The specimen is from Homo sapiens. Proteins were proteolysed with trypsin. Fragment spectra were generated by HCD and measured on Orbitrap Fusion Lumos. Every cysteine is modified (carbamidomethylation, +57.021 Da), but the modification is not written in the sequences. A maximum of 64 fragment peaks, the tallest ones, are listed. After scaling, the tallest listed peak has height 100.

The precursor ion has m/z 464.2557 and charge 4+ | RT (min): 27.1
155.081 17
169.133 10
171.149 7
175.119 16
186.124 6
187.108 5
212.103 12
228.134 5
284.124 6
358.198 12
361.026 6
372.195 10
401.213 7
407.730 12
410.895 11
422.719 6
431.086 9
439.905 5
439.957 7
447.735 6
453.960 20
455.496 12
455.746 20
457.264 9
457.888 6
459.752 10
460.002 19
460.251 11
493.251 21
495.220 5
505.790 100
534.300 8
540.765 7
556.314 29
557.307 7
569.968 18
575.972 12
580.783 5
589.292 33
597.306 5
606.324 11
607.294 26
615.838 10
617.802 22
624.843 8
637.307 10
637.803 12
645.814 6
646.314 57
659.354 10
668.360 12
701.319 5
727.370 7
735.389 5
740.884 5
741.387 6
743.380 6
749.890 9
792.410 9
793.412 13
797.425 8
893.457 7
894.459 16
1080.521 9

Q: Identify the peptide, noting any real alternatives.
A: KGGIYSHTPVSLGRPER
Reliability: secure, 99%

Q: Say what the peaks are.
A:
  175.119 y(1) +R
  401.213 y(3) +PE
  407.730 y(7)++
  457.264 y(8)++ +V
  505.790 y(9)++ +P
  556.314 y(10)++ +T
  624.843 y(11)++ +H
  668.360 y(12)++ +S
  749.890 y(13)++ +Y
  575.972 y(16)+++ +GGI
  186.124 b(2) +KG
  606.324 b(6)
  743.380 b(7) +H
  372.195 b(7)++
  422.719 b(8)++ +T
  597.306 y(5)-NH3
  797.425 y(7)-NH3
  615.838 y(11)-H2O++
  659.354 y(12)-H2O++
  740.884 y(13)-H2O++
  589.292 b(6)-NH3
  459.752 parent-H2O++++
  460.002 parent-NH3++++
  187.108 int(VS)
  228.134 int(GGI)
  460.251 parent-NH3++++ isotope
  741.387 y(13)-H2O++ isotope

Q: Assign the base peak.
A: The peak at m/z 505.790 is assigned to y(9)++, which represents the last 9 residues (PVSLGRPER), charge 2+.